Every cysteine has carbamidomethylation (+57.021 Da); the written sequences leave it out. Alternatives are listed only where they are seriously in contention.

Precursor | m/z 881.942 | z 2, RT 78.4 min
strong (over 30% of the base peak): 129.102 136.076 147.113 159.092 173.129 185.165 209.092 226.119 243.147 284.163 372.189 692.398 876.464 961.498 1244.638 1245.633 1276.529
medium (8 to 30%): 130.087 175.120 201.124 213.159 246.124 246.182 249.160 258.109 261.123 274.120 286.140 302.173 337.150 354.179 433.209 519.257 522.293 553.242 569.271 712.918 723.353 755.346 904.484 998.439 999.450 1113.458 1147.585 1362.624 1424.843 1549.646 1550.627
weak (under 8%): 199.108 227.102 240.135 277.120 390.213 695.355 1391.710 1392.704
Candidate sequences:
1) NKEFPWGPDGLFEVK, high
Bonds covered: 10 of 14; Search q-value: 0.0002; Precursor neutral mass: 1761.869 Da; Residues the ladder does not order: N1-K2, P8-D9, G10-L11, F12-E13
What each peak is: y1+ +K 147.113; y2+ +V 246.182; y4+ +FE 522.293; y6+ +GL 692.398; y8+ +PD 904.484; y9+ +G 961.498; y10+ +W 1147.585; y11+ +P 1244.638; y12+ +F 1391.710; b2+ +NK 243.147; b3+ +E 372.189; b4+ +F 519.257; y1-H2O+ 129.102; y1-NH3+ 130.087; b2-NH3+ 226.119; b3-H2O+ 354.179; int DGL 286.140; int DGLF 433.209; int PWGPD 553.242; imm(W) 159.092; y11+ M+1 1245.633
Looks chimeric with: LVSWYDNEWGYSSR [z=2] - y1+ 175.120; b2+ 213.159; y5+ 569.271; y6+ 755.346; y8+ 998.439; y9+ 1113.458; y10+ 1276.529; y12+ 1549.646

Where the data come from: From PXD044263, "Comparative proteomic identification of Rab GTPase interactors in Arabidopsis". In terms of species, the sample is from Arabidopsis thaliana. Cleaved with trypsin. Mass spectrometer used: Q Exactive.